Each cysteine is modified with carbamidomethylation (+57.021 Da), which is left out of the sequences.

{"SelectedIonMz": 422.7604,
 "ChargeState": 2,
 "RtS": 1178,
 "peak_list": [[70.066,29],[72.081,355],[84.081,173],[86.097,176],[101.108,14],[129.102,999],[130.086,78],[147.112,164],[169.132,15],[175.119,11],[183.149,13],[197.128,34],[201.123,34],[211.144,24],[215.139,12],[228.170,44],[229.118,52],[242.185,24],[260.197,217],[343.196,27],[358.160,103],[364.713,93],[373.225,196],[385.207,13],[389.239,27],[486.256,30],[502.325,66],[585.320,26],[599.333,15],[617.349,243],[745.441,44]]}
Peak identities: 147.112 (y1 +K), 260.197 (y2 +I), 389.239 (y3 +E), 502.325 (y4 +L), 617.349 (y5 +D), 745.441 (y6 +K), 373.225 (y6++), 228.170 (b2 +VK), 343.196 (b3 +D), 585.320 (b5 +LE), 129.102 (y1-H2O), 130.086 (y1-NH3), 242.185 (y2-H2O), 599.333 (y5-H2O), 364.713 (y6-NH3++), 211.144 (b2-NH3), 201.123 (internal DL-CO), 229.118 (internal DL), 358.160 (internal DLE), 486.256 (internal KDLE), 72.081 (imm(V)), 84.081 (imm(K-NH3)), 86.097 (imm(L/I)), 101.108 (imm(K))
Call: VKDLEIK [very high, 99%]
Mass error: -0.4 ppm
Share of listed intensity explained: 96%
From protein: Elongation factor 1-delta (100117276, A0A7M7LIX1)
Measured neutral mass: 843.506 Da
Residues the ladder does not order: none

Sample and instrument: Sample: Nasonia vitripennis. The protease here was trypsin. Instrument used: Q Exactive HF.